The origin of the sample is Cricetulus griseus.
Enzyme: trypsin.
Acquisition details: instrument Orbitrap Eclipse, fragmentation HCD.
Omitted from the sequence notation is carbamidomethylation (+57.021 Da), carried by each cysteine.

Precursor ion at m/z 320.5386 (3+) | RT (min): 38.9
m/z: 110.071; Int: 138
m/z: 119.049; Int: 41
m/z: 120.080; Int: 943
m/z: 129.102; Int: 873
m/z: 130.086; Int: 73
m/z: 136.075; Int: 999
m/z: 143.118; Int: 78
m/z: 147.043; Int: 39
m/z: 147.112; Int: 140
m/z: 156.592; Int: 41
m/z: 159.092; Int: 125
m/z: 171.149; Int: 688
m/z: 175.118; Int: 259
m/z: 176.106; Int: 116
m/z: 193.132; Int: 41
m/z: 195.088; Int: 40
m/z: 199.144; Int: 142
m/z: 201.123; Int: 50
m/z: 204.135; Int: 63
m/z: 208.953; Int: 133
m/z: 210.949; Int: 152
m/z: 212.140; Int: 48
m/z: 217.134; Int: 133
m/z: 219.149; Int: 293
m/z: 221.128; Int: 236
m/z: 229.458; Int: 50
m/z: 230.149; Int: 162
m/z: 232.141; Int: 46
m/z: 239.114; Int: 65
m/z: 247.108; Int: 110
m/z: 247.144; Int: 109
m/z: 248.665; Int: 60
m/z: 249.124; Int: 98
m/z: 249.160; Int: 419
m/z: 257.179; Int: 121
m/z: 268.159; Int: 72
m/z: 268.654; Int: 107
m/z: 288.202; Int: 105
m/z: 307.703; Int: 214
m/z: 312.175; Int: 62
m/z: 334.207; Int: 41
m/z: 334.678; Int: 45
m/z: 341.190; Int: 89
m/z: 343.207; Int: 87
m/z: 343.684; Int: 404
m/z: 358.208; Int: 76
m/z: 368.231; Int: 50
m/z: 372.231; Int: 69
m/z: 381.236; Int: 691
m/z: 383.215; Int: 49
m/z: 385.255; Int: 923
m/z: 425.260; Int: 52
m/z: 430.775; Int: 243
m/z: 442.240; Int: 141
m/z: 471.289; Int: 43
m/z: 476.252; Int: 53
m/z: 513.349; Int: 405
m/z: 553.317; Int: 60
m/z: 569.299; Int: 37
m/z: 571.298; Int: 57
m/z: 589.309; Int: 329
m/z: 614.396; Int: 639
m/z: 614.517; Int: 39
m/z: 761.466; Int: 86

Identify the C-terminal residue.
Residue: arginine (R).

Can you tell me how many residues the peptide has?
Number of residues: 8.

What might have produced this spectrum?
VVFTKPIR, 0.99

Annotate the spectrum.
120.080	immonium F
171.149	a2
175.118	y1
193.132	y3++
199.144	b2
212.140	int. TK-H2O
219.149	int. VF-CO
221.128	int. FT-CO
230.149	int. TK
247.144	int. VF
248.665	y4-NH3++
249.124	int. FT
257.179	y4++
288.202	y2
307.703	y5++
368.231	y3-NH3
372.231	y6-H2O++
381.236	y6++
385.255	y3
430.775	y7++
513.349	y4
614.396	y5
761.466	y6

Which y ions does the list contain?
y1, y2, y3, y4, y5, y6 and y7.

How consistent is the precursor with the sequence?
Error -2.5 ppm vs. calculated m/z 320.5394.

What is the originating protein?
U5 small nuclear ribonucleoprotein TSSC4 (Tssc4, A0A9J7FSW6), residues 210 to 217; the same sequence is also encoded elsewhere (other genes: 1).

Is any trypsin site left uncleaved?
None present.